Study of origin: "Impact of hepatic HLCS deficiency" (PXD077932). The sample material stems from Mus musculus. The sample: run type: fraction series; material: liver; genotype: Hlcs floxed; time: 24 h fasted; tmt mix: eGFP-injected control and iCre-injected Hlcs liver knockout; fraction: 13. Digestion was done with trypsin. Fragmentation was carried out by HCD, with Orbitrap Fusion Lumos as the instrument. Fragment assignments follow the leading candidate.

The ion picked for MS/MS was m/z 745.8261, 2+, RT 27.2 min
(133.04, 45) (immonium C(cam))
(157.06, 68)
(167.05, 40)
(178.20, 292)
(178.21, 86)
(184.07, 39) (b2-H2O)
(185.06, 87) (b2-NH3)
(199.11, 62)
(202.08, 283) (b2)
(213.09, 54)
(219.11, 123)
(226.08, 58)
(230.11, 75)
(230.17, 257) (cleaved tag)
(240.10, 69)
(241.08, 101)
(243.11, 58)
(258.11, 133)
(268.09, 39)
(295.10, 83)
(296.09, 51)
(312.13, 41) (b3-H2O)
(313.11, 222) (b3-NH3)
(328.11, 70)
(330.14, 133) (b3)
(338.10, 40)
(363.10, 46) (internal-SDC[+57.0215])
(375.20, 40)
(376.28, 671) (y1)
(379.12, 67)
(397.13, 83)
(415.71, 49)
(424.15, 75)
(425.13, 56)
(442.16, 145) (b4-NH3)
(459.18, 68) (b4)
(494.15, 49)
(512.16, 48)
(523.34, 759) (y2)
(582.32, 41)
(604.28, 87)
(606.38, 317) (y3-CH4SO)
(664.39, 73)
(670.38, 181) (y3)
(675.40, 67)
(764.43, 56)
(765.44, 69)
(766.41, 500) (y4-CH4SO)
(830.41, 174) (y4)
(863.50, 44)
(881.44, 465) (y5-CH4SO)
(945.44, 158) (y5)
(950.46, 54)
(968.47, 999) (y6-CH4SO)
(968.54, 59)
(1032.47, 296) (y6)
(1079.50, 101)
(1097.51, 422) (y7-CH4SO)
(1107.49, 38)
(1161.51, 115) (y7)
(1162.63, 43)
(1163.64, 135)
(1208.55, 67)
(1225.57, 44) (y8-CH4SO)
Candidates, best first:
1) SNQESDC[+57.0215]M[+15.9949]FK[+229.1629]	very high, 99%
Intensity explained: 69%
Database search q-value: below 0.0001
Source protein: Glycerol-3-phosphate phosphatase (Pgp, Q8CHP8)
Protein positions: 291-300